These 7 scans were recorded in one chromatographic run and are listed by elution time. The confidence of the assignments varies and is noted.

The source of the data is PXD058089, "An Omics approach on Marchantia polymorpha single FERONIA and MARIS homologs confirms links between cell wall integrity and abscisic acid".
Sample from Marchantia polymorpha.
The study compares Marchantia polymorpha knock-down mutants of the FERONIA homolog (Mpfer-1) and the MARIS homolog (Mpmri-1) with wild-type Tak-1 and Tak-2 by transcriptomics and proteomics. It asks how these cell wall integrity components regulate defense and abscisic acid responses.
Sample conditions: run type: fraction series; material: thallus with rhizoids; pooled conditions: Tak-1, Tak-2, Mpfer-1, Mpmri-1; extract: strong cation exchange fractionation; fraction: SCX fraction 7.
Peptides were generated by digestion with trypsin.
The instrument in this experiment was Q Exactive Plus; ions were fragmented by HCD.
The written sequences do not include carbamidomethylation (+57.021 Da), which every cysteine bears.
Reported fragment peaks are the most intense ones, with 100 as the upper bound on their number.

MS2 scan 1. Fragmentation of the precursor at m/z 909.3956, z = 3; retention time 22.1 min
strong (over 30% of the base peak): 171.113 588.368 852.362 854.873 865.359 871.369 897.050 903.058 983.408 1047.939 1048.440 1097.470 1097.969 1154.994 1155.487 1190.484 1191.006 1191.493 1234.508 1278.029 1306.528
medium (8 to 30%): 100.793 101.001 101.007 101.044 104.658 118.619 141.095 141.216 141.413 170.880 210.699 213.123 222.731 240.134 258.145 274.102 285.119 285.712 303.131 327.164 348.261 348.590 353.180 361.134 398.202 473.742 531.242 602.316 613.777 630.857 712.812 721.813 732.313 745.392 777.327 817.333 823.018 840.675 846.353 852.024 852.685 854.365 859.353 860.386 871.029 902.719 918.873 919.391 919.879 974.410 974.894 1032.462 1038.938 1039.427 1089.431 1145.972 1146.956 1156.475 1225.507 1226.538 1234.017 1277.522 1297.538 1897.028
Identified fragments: y6+ 745.392, y9+ +GDD 1032.462, y11+ +GH 1226.538, y11++ 613.777, y13++ +SE 721.813, y15++ +HQ 854.365, y17++ +EE 983.408, y18++ +E 1047.939, y19++ +V 1097.470, y20++ +D 1154.994, y21++ +A 1190.484, y22++ +S 1234.017, y22+++ 823.018, y23++ +S 1277.522, y23+++ 852.024, y24+++ +G 871.029, b2+ +LG 171.113, b3+ +S 258.145, b6+ +SAD 531.242, b23++ 1225.507, y13-H2O++ 712.812, y14-NH3++ 777.327, y17-H2O++ 974.410, y17-NH3++ 974.894, y18-H2O++ 1038.938, y18-NH3++ 1039.427, y20-H2O++ 1145.972, y24-NH3++ 1297.538, b3-H2O+ 240.134, b4-H2O+ 327.164, b5-H2O+ 398.202, p-H2O+++ 902.719, p-NH3+++ 903.058, SAD internal 274.102, GSSA internal 303.131, SSAD internal 361.134, y23+++ isotope 852.362, y15++ isotope 854.873, y24+++ isotope 871.369, y18++ isotope 1048.440, y19++ isotope 1097.969, y20++ isotope 1155.487, y22++ isotope 1234.508, y23++ isotope 1278.029
Candidate: LGSSADVEEEHQSEGHGDDGREQQK with an M+2 precursor
Match confidence: 0.90
Other possibilities: LGSSADVEEEHQ(+0.98)SEGHGDDGREQQK with an M+1 precursor (confidence 0.05)
Monoisotopic mass: 2723.1655 Da | Matched intensity: 65%

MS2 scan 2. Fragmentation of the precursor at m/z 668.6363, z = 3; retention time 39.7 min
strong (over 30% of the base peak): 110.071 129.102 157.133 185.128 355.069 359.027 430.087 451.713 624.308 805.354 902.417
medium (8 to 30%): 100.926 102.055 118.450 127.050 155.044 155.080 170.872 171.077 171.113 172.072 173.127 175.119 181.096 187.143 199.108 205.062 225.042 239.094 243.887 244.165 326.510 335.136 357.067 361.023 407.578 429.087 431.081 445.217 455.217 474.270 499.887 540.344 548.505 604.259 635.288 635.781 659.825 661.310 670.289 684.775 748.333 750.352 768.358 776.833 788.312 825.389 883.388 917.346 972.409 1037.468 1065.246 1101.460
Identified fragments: y2+ +PK 244.165, y6+ 661.310, y7+ +S 748.333, y8+ +G 805.354, y9+ +P 902.417, y9++ 451.713, b2+ +AL 185.128, b4+ +EM 445.217, b7+ +HSV 768.358, b8+ +G 825.389, b9+ +M(+15.99) 972.409, b10+ +E 1101.460, y1-H2O+ 129.102, b7-H2O+ 750.352, b10-CH4SO+ 1037.468, a2+ 157.133, immonium E 102.055, immonium H 110.071
Candidate: ALEMHSVGM(+15.99)EPGSSSENPK with an M+1 precursor
Match confidence: 0.99
Other possibilities: n/a
Monoisotopic mass: 2001.8772 Da | Matched intensity: 44%

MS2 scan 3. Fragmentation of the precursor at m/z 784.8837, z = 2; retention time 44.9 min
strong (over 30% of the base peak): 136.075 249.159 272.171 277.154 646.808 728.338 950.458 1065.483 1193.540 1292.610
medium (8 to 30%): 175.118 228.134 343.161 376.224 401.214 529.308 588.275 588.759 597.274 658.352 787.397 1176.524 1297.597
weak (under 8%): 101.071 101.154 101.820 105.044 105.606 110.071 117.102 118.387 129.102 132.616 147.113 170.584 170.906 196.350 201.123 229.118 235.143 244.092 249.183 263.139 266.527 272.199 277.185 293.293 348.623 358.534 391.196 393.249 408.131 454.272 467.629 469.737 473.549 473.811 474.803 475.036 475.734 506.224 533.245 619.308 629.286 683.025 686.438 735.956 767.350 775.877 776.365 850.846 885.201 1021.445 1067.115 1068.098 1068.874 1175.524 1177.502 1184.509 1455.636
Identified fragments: y1+ +R 175.118, y2+ +P 272.171, y3+ +E 401.214, y4+ +K 529.308, y5+ +E 658.352, y6+ +E 787.397, y7+ +Y 950.458, y7++ 475.734, y8+ +D 1065.483, y8++ 533.245, y9+ +Q 1193.540, y9++ 597.274, y10+ +V 1292.610, y10++ 646.808, y11++ +Y 728.338, b2+ +IY 277.154, b3+ +V 376.224, b5+ +QD 619.308, b10+ 1297.597, y9-H2O+ 1175.524, y9-NH3+ 1176.524, y9-H2O++ 588.275, y9-NH3++ 588.759, a2+ 249.159, p-H2O++ 775.877, p-NH3++ 776.365, VQ internal 228.134, YV-CO internal 235.143, QD internal 244.092, YV internal 263.139, VQD internal 343.161, YVQ internal 391.196, YVQD internal 506.224, immonium Q 101.071, immonium Y 136.075
Candidate: IYVQDYEEKEPR
Match confidence: 0.99
Other possibilities: n/a
Monoisotopic mass: 1567.7518 Da | Matched intensity: 84%

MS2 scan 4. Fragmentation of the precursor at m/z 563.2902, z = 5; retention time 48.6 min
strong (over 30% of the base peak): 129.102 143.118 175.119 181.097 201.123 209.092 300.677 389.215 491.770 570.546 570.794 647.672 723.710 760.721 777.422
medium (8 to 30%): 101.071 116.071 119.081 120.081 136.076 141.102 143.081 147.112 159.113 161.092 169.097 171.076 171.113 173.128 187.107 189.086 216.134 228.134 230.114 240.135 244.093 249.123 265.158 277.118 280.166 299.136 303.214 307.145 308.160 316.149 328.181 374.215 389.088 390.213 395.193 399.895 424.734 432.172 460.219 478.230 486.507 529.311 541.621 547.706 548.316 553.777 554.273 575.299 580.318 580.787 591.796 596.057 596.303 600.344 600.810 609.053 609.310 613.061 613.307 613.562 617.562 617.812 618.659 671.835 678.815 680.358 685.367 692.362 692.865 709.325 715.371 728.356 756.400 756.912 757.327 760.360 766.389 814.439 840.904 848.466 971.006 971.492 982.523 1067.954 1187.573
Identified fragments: y1+ +R 175.119, y2+ +K 303.214, y4+ +PE 529.311, y4++ 265.158, y5+ +A 600.344, y5++ 300.677, y6+ +D 715.371, y7+ +V 814.439, y9+ +PA 982.523, y9++ 491.770, y9+++ 328.181, y11+++ +SK 399.895, y13++ +GE 692.362, y14++ +K 756.400, y16+++ +VQ 580.318, y17+++ +D 618.659, y18++ +S 971.006, y18+++ 647.672, y19+++ +I 685.367, y20+++ +D 723.710, y21+++ +Q 766.389, b7+ 757.327, b2-H2O+ 209.092, b3-H2O+ 308.160, b4-H2O+ 395.193, DIS internal 316.149, STQD internal 432.172, immonium Q 101.071, y13++ isotope 692.865
Candidate: EPVSTQDISDVQKGESKPAVDAPEKR with an M+2 precursor
Match confidence: 0.99
Other possibilities: n/a
Monoisotopic mass: 2809.4094 Da | Matched intensity: 40%

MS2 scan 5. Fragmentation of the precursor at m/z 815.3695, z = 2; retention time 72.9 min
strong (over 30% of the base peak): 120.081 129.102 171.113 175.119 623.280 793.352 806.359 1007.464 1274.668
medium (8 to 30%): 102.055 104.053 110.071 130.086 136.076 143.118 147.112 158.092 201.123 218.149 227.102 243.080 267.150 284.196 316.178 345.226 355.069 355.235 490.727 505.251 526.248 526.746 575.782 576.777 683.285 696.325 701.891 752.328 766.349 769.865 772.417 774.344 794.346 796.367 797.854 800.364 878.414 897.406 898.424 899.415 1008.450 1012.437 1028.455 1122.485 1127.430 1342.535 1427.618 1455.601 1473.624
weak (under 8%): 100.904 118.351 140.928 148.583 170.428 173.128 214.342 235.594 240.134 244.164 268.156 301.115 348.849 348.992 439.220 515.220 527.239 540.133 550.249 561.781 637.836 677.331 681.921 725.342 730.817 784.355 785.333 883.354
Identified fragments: y1+ +R 175.119, y3+ +GL 345.226, y4+ +C 505.251, y6+ +AT 677.331, y8+ +SN 878.414, y9+ +E 1007.464, b2+ +GI 171.113, b3+ +L 284.196, b4+ +A 355.235, b6+ +MD(+21.98) 623.280, b7+ +E 752.328, b13+ 1342.535, b14+ +L 1455.601, y1-NH3+ 158.092, y7-NH3+ 774.344, y10-NH3+ 1127.430, a2+ 143.118, a14+ 1427.618, p-H2O++ 806.359, immonium E 102.055, immonium M 104.053
Candidate: GILAMDESNATCGLR + a sodium ion in place of a proton (+21.982 Da) (site open)
Match confidence: 0.90
Other possibilities: n/a

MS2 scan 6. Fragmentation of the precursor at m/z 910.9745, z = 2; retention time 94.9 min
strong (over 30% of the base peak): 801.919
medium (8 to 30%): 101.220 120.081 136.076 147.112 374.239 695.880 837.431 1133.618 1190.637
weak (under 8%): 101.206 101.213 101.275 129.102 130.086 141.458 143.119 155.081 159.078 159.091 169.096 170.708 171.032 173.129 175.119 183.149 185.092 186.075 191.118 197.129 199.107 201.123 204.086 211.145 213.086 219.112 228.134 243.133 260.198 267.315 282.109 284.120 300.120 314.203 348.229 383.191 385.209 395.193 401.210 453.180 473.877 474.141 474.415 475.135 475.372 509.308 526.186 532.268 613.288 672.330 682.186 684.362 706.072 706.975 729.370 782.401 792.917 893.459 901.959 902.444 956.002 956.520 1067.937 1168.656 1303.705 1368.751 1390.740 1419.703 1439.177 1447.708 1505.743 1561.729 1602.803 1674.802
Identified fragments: y1+ +K 147.112, y2+ +L 260.198, y4+ +GG 374.239, y11+ 1133.618, y12+ +G 1190.637, y13+ +I 1303.705, y14+ +S 1390.740, y14++ 695.880, y16++ +PD 801.919, y17++ +A 837.431, b2+ +FA 219.112, b14+ 1447.708, b16+ +GG 1561.729, y1-H2O+ 129.102, y1-NH3+ 130.086, y16-H2O++ 792.917, b6-H2O+ 613.288, a2+ 191.118, a14+ 1419.703, p-H2O++ 901.959, GP internal 155.081, AP internal 169.096, SI-CO internal 173.129, PD-CO internal 185.092, SI internal 201.123, PD internal 213.086, IGG internal 228.134, PDS-H2O internal 282.109, PDS internal 300.120, immonium F 120.081
Candidate: FAPDSIGPEVEGLIGGLK, carrying a sodium ion in place of a proton (+21.982 Da) at an undetermined site
Match confidence: 0.90
Other possibilities: n/a

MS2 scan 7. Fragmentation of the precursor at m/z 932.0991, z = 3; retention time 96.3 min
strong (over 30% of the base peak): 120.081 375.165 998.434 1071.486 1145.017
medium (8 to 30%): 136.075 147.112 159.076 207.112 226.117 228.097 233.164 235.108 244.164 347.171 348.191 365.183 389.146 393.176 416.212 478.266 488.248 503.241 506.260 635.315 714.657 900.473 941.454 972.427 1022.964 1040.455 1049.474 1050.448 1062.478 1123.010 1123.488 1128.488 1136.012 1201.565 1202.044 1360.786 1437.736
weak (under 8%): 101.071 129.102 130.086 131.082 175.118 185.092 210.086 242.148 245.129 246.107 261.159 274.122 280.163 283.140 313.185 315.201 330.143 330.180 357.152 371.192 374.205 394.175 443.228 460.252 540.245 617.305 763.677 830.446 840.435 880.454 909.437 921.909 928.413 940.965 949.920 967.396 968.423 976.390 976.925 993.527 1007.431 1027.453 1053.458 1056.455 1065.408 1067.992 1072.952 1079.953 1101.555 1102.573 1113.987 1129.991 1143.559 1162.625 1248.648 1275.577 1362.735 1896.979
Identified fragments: y1+ +K 147.112, y4+ +PGD 416.212, y5+ +S 503.241, y18++ 921.909, y19++ +T 972.427, y20++ +T 1022.964, y21++ +P 1071.486, y22++ +F 1145.017, y23++ +I 1201.565, b2+ +GT 159.076, b3+ +S 246.107, b4+ +F 393.176, b5+ +I 506.260, y1-H2O+ 129.102, y1-NH3+ 130.086, y21-H2O++ 1062.478, y22-H2O++ 1136.012, b3-H2O+ 228.097, b4-H2O+ 375.165, b5-H2O+ 488.248, b6-H2O+ 635.315, a2+ 131.082, a4+ 365.183, a5+ 478.266, SP internal 185.092, SF-CO internal 207.112, FI-CO internal 233.164, SF internal 235.108, FP internal 245.129, FI internal 261.159, SFI-H2O internal 330.180, SFI internal 348.191, immonium F 120.081
Candidate: GTSFIFPTTGTGAWESALTNTLSPGDK and a calcium ion in place of two protons (+37.947 Da), position not fixed by the fragments
Match confidence: 0.40
Other possibilities: n/a